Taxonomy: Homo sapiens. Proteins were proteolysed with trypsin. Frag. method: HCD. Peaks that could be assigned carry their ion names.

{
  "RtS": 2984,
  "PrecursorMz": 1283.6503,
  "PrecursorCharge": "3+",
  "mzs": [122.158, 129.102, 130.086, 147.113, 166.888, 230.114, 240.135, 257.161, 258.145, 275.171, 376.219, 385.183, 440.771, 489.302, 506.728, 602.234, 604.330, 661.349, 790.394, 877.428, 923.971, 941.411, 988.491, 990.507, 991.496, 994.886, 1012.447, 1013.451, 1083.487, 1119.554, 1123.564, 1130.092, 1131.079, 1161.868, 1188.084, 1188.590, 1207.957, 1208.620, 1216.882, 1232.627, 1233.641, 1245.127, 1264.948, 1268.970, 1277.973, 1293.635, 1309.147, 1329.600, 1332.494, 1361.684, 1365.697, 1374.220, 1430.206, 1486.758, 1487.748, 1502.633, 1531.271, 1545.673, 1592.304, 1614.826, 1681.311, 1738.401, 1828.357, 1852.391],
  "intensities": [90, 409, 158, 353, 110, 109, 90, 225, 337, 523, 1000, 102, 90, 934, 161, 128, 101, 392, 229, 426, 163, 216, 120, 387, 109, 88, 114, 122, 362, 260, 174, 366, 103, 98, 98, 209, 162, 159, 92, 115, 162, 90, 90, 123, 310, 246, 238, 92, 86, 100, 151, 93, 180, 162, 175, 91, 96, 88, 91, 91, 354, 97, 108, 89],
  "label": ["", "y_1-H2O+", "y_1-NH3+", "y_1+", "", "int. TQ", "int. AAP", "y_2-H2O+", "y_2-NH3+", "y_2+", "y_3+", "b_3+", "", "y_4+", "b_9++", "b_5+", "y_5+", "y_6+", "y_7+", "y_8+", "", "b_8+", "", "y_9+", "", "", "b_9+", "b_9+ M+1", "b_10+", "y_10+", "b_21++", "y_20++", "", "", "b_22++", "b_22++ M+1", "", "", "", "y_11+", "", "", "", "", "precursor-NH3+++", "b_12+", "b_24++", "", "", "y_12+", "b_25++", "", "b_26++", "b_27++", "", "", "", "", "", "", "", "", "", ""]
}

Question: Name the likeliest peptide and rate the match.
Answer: {"[Acetyl]-ADRGC[Carbamidomethyl]PLEAAPLPAEVRESLAELELELSEGDITQK": "99%"}

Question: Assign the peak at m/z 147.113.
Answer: The signal at m/z 147.113 corresponds to y_1+, namely the last residue (K), charge 1+.

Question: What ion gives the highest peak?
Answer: Ion: y_3+. m/z: 376.219. Corresponds to the last 3 residues (TQK), charge 1+.